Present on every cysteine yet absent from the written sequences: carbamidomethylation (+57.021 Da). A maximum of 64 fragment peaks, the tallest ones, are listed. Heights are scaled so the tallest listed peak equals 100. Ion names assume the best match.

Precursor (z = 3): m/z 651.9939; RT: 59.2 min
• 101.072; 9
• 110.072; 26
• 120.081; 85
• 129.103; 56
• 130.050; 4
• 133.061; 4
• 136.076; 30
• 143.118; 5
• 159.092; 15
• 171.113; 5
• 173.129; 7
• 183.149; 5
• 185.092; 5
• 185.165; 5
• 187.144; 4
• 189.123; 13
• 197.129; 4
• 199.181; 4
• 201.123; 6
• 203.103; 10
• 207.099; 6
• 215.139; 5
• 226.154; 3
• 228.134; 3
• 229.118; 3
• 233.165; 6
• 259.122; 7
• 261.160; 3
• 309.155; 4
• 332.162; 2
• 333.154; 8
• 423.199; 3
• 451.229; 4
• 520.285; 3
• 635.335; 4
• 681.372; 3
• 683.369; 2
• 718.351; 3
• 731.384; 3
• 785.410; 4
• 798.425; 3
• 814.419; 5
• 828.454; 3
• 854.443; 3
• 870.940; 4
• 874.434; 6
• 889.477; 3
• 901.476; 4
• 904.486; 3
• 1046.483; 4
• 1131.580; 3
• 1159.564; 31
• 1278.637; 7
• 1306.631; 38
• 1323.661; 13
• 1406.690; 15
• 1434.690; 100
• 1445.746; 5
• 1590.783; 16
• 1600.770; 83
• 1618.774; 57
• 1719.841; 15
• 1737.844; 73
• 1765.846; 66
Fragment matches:
* 101.072 = imm. Q
* 120.081 = imm. F
* 171.113 = y2-H2O
* 185.092 = int. PS
* 189.123 = y2
* 233.165 = int. LF-CO
* 261.160 = int. LF
* 332.162 = int. PSF
* 1046.483 = b8
* 1159.564 = b9
* 1278.637 = a10
* 1306.631 = b10
* 1406.690 = a11
* 1434.690 = b11
* 1590.783 = a13
* 1600.770 = b13-H2O
* 1618.774 = b13
* 1737.844 = a14
* 1765.846 = b14
Assignment: ERFRCPEALFQPSFLG
How sure: 45%
Close rivals: ERFRCPEAIFQPSFLG - 45%
Mass alone cannot separate the I and L versions.

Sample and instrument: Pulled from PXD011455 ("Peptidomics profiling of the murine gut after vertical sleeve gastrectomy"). The sample was sourced from Mus musculus. Sample conditions: extract: 80% acetonitrile supernatant, HLB solid phase extraction, reduced and alkylated peptides. Enzyme: none (no digestion step). Acquired on Q Exactive.